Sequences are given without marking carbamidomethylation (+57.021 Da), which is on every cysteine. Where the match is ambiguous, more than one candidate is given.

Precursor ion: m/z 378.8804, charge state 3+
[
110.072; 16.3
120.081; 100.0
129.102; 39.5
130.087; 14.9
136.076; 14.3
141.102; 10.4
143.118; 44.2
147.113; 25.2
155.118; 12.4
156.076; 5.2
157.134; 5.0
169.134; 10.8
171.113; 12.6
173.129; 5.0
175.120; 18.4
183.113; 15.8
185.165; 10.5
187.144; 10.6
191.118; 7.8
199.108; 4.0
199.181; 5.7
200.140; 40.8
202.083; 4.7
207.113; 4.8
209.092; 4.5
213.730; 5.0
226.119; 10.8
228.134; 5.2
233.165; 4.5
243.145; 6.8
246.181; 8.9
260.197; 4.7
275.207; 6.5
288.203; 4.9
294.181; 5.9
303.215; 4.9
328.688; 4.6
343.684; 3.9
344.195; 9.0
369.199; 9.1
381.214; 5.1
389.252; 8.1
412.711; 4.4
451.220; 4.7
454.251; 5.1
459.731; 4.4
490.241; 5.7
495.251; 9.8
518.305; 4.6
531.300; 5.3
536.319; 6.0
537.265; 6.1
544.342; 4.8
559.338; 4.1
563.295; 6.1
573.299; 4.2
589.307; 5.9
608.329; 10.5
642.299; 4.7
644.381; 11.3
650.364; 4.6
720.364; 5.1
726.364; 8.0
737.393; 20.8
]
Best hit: NIGLSNFNKK (confident, 99%)
Molecular formula: C50H83N15O15 | Calculated mass: 1133.6193 Da | Mass error: +0.1 ppm | Matched intensity: 43% | Observed mass: 1133.619 Da
Annotated peaks:
immonium F	120.081
y1-H2O	129.102
y1-NH3	130.087
y1	147.113
a2	200.140
b2	228.134
y2	275.207
y6^2	369.199
b4-NH3	381.214
y3	389.252
y8^2	454.251
y4-H2O	518.305
y4	536.319
y5	650.364
y6-NH3	720.364
y6	737.393

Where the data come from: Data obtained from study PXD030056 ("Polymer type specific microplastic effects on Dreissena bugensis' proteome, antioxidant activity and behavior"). The sample derives from Dreissena rostriformis bugensis. The sample: material: digestive gland. Protease for the digest: trypsin. What were the spectra measured on? Q Exactive HF-X.